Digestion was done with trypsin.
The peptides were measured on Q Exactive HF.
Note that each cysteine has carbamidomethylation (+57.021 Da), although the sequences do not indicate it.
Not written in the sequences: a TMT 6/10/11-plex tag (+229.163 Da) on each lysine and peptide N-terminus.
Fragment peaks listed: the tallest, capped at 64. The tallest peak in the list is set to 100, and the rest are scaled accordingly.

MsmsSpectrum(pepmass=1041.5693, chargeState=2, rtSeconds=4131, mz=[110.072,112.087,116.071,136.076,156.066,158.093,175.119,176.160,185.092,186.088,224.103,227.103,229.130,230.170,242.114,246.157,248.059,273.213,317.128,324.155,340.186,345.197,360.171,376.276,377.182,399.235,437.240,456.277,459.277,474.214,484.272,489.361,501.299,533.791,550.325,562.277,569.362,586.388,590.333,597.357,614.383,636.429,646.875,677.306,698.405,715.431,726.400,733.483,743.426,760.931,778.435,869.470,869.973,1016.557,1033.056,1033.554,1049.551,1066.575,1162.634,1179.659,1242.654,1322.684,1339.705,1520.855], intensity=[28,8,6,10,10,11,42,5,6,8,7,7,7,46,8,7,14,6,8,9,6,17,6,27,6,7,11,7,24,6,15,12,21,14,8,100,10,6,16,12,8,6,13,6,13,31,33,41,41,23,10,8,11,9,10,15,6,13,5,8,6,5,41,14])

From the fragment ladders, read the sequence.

Precursor (2+) at m/z 1041.5693: neutral mass 2081.124 Da.

y series | from C-terminus | start H2O + H+ (19.018):
y1 175.119: +156.101 = R
y2 246.157: +71.038 = A
y(n) 562.277: +316.120 = a gap consistent with C(+57.02) + R
y(n) 677.306: +115.029 = D
y(n) 1016.557: +339.251 = a gap that this step does not resolve
y(n) 1242.654: +226.097 = a gap consistent with E + P
y(n) 1339.705: +97.051 = P
From the end of the y ladder to the whole peptide (MH+): 742.43 = a gap that this step does not resolve

In the b series, reading runs from the N-terminus and begins at a proton (1.007):
b1 345.197: +344.190 = D with the terminal +229.16
b2 501.299: +156.102 = R
b3 614.383: +113.084 = L/I
b4 743.426: +129.043 = E
b(n) 1066.575: +323.149 = a gap consistent with H + W
b(n) 1179.659: +113.084 = L/I
b(n) 1520.855: +341.196 = a gap that this step does not resolve

The complement of y 677.306 lies 226.17 from b 1179.659: a mass that would fit L/I + L/I

Result: DRLEP[226.097 Da]L[226.17 Da]D[316.120 Da]AR, incomplete where a mass is shown. Mass does not tell L from I, so L stands for either.

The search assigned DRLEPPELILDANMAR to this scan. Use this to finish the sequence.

PE accounts for the 226.097 gap (calc. 226.095).
IL accounts for the 226.17 gap (calc. 226.168).
ANM accounts for the 316.120 gap (calc. 316.121).
The whole peptide comes to 2081.114 Da, against 2081.124 measured.

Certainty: 99%
Annotated peaks: [(175.119, "y1"), (246.157, "y2"), (562.277, "y5"), (677.306, "y6"), (1016.557, "y9"), (1242.654, "y11"), (1339.705, "y12"), (869.470, "y15(2+)"), (345.197, "b1"), (501.299, "b2"), (614.383, "b3"), (743.426, "b4"), (1066.575, "b7"), (1179.659, "b8"), (590.333, "b8(2+)"), (646.875, "b9(2+)"), (1520.855, "b11"), (760.931, "b11(2+)"), (158.093, "y1-NH3"), (229.130, "y2-NH3"), (360.171, "y3-NH3"), (474.214, "y4-NH3"), (1322.684, "y12-NH3"), (484.272, "b2-NH3"), (597.357, "b3-NH3"), (726.400, "b4-NH3"), (1049.551, "b7-NH3"), (1162.634, "b8-NH3"), (586.388, "a3"), (715.431, "a4"), (1033.056, "precursor-NH3(2+)"), (186.088, "internal-AN"), (227.103, "internal-EP"), (317.128, "internal-ANM"), (324.155, "internal-EPP"), (340.186, "internal-LEP"), (399.235, "internal-RLE"), (437.240, "internal-LEPP"), (550.325, "internal-PPELI"), (112.087, "imm. R-NH3"), (230.170, "intact tag"), (869.973, "y15(2+) isotope"), (1033.554, "precursor-NH3(2+) isotope")]